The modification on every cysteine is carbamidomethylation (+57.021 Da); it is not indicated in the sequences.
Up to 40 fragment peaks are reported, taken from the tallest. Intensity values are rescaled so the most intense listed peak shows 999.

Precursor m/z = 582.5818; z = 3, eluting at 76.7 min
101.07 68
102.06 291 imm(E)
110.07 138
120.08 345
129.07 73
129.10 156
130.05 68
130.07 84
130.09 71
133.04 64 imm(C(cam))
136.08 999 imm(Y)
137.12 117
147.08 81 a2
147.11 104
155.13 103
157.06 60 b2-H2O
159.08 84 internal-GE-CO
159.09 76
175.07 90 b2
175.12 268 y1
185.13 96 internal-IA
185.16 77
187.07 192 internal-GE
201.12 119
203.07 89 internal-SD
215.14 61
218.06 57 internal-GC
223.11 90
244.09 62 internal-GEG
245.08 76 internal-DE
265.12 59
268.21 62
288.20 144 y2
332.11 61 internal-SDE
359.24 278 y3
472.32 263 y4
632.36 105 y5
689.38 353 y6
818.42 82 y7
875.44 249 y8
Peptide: SSDSDESYGEGCIALR (very high, 99%)
Formula: C69H108N20O31S
Monoisotopic mass: 1744.7210 Da
Error: +1.5 ppm
Cleavages seen: 9 of 15
Source protein: Phosphatidylinositol 3,4,5-trisphosphate 5-phosphatase 1 (INPP5D, Q92835)
Protein positions: 808-823
Species: Homo sapiens
Neutral mass: 1744.724 Da
Order not shown by the fragments: D3-Y8

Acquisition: Sample species: Homo sapiens. Experimental condition: material: formalin-fixed paraffin-embedded tumor tissue; clinical group: diffuse large B-cell lymphoma; mixed: patient tumor and super-SILAC cell line standard; extract: tryptic peptides, strong anion exchange fractionation. Proteins were proteolysed with trypsin. Fragmentation by HCD.